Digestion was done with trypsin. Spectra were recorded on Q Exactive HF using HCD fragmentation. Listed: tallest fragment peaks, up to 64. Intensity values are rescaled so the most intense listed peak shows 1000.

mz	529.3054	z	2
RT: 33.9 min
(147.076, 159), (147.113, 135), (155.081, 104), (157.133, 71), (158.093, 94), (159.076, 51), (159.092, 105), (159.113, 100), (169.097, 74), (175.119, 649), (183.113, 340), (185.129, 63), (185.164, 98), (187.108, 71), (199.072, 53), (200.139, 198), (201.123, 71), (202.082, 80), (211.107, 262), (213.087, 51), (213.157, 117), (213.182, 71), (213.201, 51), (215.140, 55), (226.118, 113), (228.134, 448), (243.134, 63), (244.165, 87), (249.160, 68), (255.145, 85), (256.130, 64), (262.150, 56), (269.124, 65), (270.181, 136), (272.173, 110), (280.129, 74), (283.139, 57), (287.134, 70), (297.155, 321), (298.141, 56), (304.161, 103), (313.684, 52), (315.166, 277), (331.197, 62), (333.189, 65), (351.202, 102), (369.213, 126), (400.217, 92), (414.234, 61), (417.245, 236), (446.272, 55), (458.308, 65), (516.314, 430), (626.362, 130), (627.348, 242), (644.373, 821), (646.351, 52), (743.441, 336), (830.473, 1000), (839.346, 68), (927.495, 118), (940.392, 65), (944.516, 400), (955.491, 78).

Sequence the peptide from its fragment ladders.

The 2+ precursor at m/z 529.3054 corresponds to a neutral mass of 1056.596 Da.

y series, reading in from the C-terminus, initial value water plus a proton (19.018):
y1 175.119: +156.101 = R
y2 304.161: +129.042 = E
y3 417.245: +113.084 = L/I
y4 516.314: +99.069 = V
y5 644.373: +128.059 = Q
y6 743.441: +99.068 = V
y7 830.473: +87.032 = S
y8 944.516: +114.043 = N
Last y -> MH+ (whole peptide): 113.09 = L/I

b series | from N-terminus | start H+ (1.007):
b2 228.134: +227.127 = a gap that could be A + R, or L/I + N, or Q + V
b3 315.166: +87.032 = S
b4 414.234: +99.068 = V

The match is the peptide LNSVQVLER. Its calculated mass is 1056.593 Da. The masses do not tell L from I, so that choice is not read from the ladders.

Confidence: firm
Peak assignments:
175.119: y1
304.161: y2
417.245: y3
516.314: y4
644.373: y5
743.441: y6
830.473: y7
944.516: y8
228.134: b2
315.166: b3
414.234: b4
158.093: y1-NH3
287.134: y2-NH3
400.217: y3-NH3
626.362: y5-H2O
627.348: y5-NH3
313.684: y5-H2O(2+)
927.495: y8-NH3
211.107: b2-NH3
297.155: b3-H2O
298.141: b3-NH3
200.139: a2
159.113: int(SV-CO)
169.097: int(SV-H2O)
185.164: int(VL-CO)
187.108: int(SV)
202.082: int(NS)
213.157: int(VL)
215.140: int(LE-CO)
243.134: int(LE)